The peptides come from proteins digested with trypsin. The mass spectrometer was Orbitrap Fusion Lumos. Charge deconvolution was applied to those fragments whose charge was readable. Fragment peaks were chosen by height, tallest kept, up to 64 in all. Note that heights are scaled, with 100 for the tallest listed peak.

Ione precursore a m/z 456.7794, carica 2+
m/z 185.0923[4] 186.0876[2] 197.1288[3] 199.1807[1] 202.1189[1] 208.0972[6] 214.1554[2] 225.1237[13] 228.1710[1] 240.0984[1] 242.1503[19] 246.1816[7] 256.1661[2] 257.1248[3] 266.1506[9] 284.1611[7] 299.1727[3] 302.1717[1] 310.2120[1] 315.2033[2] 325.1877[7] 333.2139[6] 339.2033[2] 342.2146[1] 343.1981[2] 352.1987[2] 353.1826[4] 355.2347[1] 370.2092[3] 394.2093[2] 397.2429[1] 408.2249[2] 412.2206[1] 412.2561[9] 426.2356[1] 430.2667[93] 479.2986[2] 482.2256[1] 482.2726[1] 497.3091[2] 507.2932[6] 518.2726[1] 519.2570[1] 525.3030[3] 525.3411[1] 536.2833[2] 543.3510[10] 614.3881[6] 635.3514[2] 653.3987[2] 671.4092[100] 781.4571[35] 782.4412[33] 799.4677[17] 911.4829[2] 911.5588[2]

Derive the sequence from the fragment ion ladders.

The precursor ion at m/z 456.7794 carries charge 2+, so its neutral mass is 911.544 Da.

y ions, from the C-terminus, starting at water plus a proton (19.018):
y2 246.1816: +227.1638 = possibly K + V
y3 333.2139: +87.0323 = S
y4 430.2667: +97.0528 = P
y5 543.3510: +113.0843 = L/I
y6 614.3881: +71.0371 = A
y7 671.4092: +57.0211 = G
y8 799.4677: +128.0585 = Q
End of the y ladder to MH+: 113.08 = L/I

Start at 1.007 (a proton) and follow the b series from the N-terminus:
b2 242.1503: +241.1430 = possibly L/I + Q
b3 299.1727: +57.0224 = G
b4 370.2092: +71.0365 = A

That gives LQGALPS[gap 227.1638]; these steps do not settle the rest. L is written for L/I.

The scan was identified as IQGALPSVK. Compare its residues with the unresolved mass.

VK weighs 227.163, for the gap of 227.1638.
Whole peptide: calculated 911.544 Da, measured 911.544.

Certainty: 0.99
Annotation:
int(PS)	185.09
int(QG)	186.09
a2	214.16
b2-NH3	225.12
y2-H2O	228.17
b2	242.15
y2	246.18
int(QGA)	257.12
int(PSV-H2O)	266.15
int(PSV)	284.16
b3	299.17
y3-H2O	315.20
y3	333.21
int(GALP)	339.20
a4	342.21
b4-H2O	352.20
b4-NH3	353.18
b4	370.21
int(LPSV)	397.24
y4-H2O	412.26
y4	430.27
y5-H2O	525.34
y5	543.35
y6	614.39
y7-H2O	653.40
y7	671.41
y8-H2O	781.46
y8-NH3	782.44
y8	799.47